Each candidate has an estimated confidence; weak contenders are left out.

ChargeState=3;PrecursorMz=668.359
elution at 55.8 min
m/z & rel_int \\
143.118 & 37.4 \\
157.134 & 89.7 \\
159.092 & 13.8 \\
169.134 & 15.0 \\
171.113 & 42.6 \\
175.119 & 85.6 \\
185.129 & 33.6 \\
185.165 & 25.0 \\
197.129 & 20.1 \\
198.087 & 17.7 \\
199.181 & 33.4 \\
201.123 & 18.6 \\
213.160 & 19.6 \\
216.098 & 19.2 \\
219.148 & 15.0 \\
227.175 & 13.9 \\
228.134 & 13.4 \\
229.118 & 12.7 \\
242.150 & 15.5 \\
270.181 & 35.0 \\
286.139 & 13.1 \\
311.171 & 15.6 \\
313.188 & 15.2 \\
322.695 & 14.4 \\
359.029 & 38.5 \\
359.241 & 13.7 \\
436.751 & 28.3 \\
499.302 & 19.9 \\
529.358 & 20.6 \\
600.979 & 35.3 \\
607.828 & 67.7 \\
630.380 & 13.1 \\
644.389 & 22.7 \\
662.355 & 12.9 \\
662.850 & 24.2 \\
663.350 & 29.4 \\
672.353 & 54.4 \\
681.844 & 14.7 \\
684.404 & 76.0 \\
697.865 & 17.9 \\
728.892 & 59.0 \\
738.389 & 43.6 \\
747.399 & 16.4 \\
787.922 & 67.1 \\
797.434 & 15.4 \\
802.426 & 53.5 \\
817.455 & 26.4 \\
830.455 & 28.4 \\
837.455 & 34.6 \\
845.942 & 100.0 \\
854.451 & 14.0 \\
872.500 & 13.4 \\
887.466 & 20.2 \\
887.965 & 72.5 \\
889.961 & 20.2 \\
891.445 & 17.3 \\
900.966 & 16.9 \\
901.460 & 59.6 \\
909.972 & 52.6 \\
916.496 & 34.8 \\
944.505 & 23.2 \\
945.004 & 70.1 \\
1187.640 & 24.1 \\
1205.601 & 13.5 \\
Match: AIQSFLEGAVDLDDVVRR, 0.99
Mods: none | Molecular formula: C87H143N25O29 | Calculated mass: 2002.0484 Da | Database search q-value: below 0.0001 | Taxon: Frankia alni | Precursor neutral mass: 2002.055 Da | Order not shown by the fragments: A1-I2, G8-D11, L12-D13, V15-R17
Peak assignments:
* 175.119 = y1
* 529.358 = y4
* 644.389 = y5
* 322.695 = y5 2+
* 872.500 = y7
* 436.751 = y7 2+
* 607.828 = y11 2+
* 672.353 = y12 2+
* 728.892 = y13 2+
* 802.426 = y14 2+
* 845.942 = y15 2+
* 909.972 = y16 2+
* 185.129 = b2
* 313.188 = b3
* 663.350 = y12-H2O 2+
* 900.966 = y16-H2O 2+
* 901.460 = y16-NH3 2+
* 157.134 = a2
* 662.355 = precursor-H2O 3+
* 143.118 = int AV-CO
* 171.113 = int AV
* 198.087 = int QS-H2O
* 201.123 = int DL-CO
* 216.098 = int QS
* 228.134 = int GAV
* 229.118 = int DL
* 242.150 = int IQ
* 286.139 = int AVD

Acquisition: The sample is from Frankia alni ACN14a. The sample: strain: ACN14a. The sample was digested using trypsin. The instrument used was Q Exactive.